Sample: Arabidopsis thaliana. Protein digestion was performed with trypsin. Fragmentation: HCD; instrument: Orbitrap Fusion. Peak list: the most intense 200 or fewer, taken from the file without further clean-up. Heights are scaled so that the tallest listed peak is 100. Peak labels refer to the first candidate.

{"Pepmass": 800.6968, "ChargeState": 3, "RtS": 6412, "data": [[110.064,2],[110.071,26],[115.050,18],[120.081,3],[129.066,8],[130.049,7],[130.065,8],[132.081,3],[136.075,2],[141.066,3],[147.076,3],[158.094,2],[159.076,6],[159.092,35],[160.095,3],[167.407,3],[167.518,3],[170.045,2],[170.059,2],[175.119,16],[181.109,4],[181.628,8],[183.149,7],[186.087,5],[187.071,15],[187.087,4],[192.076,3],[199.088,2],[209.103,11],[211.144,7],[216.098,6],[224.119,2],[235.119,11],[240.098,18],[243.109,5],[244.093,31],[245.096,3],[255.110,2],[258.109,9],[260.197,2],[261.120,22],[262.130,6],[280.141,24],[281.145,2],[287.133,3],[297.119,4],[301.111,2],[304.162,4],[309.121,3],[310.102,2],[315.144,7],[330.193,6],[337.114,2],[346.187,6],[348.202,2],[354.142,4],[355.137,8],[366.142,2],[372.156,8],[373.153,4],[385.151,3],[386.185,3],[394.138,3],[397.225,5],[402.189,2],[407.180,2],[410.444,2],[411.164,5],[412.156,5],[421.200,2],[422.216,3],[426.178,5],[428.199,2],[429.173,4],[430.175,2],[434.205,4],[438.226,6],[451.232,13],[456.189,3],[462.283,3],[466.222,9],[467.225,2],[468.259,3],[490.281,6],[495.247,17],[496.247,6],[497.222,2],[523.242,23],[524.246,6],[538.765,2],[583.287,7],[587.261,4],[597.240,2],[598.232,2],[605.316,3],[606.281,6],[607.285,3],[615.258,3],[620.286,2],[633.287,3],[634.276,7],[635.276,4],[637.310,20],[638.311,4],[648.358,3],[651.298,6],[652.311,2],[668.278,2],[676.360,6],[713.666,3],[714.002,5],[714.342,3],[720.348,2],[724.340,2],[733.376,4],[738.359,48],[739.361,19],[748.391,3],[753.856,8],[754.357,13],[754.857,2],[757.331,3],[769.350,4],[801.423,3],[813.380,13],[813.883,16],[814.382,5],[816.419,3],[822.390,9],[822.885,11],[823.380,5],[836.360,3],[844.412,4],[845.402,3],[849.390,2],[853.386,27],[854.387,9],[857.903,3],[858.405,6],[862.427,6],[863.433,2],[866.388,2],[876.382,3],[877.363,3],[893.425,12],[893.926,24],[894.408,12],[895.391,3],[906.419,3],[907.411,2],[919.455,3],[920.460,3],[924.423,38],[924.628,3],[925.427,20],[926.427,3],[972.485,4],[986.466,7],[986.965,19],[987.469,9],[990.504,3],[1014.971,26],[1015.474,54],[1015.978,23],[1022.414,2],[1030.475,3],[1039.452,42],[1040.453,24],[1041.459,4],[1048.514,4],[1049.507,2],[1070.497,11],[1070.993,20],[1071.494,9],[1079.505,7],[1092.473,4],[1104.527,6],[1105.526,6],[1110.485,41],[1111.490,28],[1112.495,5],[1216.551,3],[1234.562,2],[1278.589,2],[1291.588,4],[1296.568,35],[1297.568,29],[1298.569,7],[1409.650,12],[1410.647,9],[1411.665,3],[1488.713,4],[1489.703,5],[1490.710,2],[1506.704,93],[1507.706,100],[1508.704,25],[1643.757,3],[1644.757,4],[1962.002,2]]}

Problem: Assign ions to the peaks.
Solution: 175.119 y(1) +R, 304.162 y(2) +E, 451.232 y(3) +F, 637.310 y(4) +W, 738.359 y(5) +T, 853.386 y(6) +D, 924.423 y(7) +A, 1039.452 y(8) +D, 1110.485 y(9) +A, 1296.568 y(10) +W, 1409.650 y(11) +L, 1506.704 y(12) +P, 753.856 y(12)^2, 1643.757 y(13) +H, 822.390 y(13)^2, 857.903 y(14)^2 +A, 893.425 y(15)^2 +A, 986.466 y(16)^2 +W, 1014.971 y(17)^2 +G, 115.050 b(2) +GG, 244.093 b(3) +E, 372.156 b(4) +Q, 429.173 b(5) +G, 615.258 b(6) +W, 757.331 b(8) +AA, 1104.527 b(11) +HPL, 158.094 y(1)-NH3, 287.133 y(2)-NH3, 434.205 y(3)-NH3, 620.286 y(4)-NH3, 720.348 y(5)-H2O, 836.360 y(6)-NH3, 906.419 y(7)-H2O, 1022.414 y(8)-NH3, 1092.473 y(9)-H2O, 813.380 y(13)-H2O^2, 849.390 y(14)-NH3^2, 1070.497 y(18)-NH3^2, 354.142 b(4)-H2O, 411.164 b(5)-H2O, 597.240 b(6)-H2O, 598.232 b(6)-NH3, 668.278 b(7)-H2O, 876.382 b(9)-H2O, 877.363 b(9)-NH3, 216.098 a(3), 587.261 a(6), 159.076 internal-GE-CO, 181.109 internal-AH-CO, 183.149 internal-PL-CO, 186.087 internal-QG, 187.071 internal-GE, 209.103 internal-AH, 211.144 internal-PL, 235.119 internal-HP, 240.098 internal-EQ-H2O, 258.109 internal-EQ, 280.141 internal-AAH, 315.144 internal-GWA, 348.202 internal-HPL, 373.153 internal-WAD, 386.185 internal-GWAA, 397.225 internal-PLW, 466.222 internal-WAAH, 468.259 internal-PLWA, 583.287 internal-PLWAD, 110.071 immonium H, 120.081 immonium F, 159.092 immonium W, 160.095 immonium W+i, 245.096 b(3)+i, 281.145 internal-AAH+i, 430.175 b(5)+i, 467.225 internal-WAAH+i, 638.311 y(4)+i, 739.361 y(5)+i, 754.357 y(12)^2+i, 754.857 y(12)^2+2i, 813.883 y(13)-H2O^2+i, 814.382 y(13)-H2O^2+2i, 822.885 y(13)^2+i, 823.380 y(13)^2+2i, 854.387 y(6)+i, 858.405 y(14)^2+i, 893.926 y(15)^2+i, 925.427 y(7)+i, 926.427 y(7)+2i, 1015.474 y(17)^2+i, 1015.978 y(17)^2+2i, 1040.453 y(8)+i, 1041.459 y(8)+2i, 1070.993 y(18)-NH3^2+i, 1071.494 y(18)-NH3^2+2i, 1105.526 b(11)+i, 1111.490 y(9)+i, 1112.495 y(9)+2i, 1297.568 y(10)+i, 1298.569 y(10)+2i, 1410.647 y(11)+i, 1507.706 y(12)+i, 1508.704 y(12)+2i, 1644.757 y(13)+i

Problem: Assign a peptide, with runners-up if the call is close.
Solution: GGEQGWAAHPLWADADTWFER [99%]

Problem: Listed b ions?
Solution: b2, b3, b4, b5, b6, b8 and b11.

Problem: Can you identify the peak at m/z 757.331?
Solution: m/z 757.331 is assigned as b(8), that is, the first 8 residues (GGEQGWAA), charge 1+.

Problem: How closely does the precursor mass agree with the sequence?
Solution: Calculation gives m/z 800.6979, hence an error of -1.4 ppm.